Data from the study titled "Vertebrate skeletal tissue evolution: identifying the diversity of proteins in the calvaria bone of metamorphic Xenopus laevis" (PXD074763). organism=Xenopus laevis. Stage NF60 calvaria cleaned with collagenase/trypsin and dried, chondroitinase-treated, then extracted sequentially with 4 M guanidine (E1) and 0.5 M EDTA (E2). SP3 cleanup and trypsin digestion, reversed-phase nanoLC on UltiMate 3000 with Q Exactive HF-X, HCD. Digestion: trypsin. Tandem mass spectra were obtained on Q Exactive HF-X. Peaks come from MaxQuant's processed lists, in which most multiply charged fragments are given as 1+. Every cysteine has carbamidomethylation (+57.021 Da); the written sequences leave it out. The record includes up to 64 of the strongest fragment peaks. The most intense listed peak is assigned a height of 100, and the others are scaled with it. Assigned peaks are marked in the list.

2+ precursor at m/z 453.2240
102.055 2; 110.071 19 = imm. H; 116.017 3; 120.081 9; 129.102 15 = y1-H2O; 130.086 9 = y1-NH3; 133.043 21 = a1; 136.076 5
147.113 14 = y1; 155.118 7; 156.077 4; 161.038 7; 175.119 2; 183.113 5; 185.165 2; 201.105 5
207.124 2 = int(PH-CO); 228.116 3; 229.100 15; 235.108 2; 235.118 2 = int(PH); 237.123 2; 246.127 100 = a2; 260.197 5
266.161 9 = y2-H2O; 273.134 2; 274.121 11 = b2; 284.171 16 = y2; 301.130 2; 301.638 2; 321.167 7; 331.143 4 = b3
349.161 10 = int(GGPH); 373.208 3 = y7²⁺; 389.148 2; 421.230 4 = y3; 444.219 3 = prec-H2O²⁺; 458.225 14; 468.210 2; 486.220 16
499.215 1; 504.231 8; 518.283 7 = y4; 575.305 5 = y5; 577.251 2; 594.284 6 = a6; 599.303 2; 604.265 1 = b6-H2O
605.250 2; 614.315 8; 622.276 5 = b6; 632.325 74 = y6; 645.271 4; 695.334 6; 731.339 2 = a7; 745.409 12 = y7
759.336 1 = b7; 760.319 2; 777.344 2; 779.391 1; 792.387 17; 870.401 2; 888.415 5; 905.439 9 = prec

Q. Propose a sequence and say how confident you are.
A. CLGGPHHK, 0.99

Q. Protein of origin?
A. IZUMO1 receptor, JUNO L homeolog precursor (izumo1r.L, Q6GPF7), residues 22 to 29; number of other genes with the same peptide: 2.

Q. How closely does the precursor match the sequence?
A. Calculated m/z: 453.2242; error: -0.3 ppm.

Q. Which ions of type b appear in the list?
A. b2, b3, b6 and b7.